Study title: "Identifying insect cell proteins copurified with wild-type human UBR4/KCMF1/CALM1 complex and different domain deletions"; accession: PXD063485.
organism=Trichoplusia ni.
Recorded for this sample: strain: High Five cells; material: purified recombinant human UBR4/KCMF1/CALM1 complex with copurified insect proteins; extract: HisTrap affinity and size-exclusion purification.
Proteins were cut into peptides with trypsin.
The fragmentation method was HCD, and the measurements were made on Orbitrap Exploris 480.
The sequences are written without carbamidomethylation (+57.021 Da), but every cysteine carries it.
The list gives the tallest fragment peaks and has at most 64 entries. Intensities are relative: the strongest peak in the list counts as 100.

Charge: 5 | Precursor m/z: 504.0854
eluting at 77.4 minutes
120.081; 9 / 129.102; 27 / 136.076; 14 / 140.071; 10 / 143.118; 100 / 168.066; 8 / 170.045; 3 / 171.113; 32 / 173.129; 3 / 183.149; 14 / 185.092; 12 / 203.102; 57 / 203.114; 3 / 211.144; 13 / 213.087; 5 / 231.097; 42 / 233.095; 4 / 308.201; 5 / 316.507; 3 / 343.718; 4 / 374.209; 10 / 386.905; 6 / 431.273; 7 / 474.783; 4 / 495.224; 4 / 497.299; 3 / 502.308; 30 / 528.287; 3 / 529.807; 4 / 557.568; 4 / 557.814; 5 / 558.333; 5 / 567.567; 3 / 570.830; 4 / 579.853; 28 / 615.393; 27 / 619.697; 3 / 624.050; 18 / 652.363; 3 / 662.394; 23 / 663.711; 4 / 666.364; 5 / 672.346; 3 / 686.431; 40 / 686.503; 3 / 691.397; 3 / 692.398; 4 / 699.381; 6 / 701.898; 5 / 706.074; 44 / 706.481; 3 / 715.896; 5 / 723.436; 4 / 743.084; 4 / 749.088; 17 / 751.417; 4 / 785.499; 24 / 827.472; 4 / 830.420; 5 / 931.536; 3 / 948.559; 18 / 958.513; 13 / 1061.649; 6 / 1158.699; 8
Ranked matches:
1. AVTEMN[Deamidated]GRIVGTKPLYVALAQRK (0.70)
2. anything else (0.30)
Marked peaks: y3 (431.27); y4 (502.31); y5 (615.39); y5++ (308.20); y6 (686.43); y6++ (343.72); y7 (785.50); y8 (948.56); y8++ (474.78); y9 (1061.65); y10 (1158.70); y10++ (579.85); y10+++ (386.91); y17+++ (624.05); y18+++ (662.39); y19+++ (706.07); y20+++ (749.09); b2 (171.11); y1-H2O (129.10); y8-NH3 (931.54); a2 (143.12); internal-PL-CO (183.15); internal-TE-CO (203.10); internal-PL (211.14); internal-TE-H2O (213.09); internal-TE (231.10); internal-PLY (374.21); Y immonium (136.08)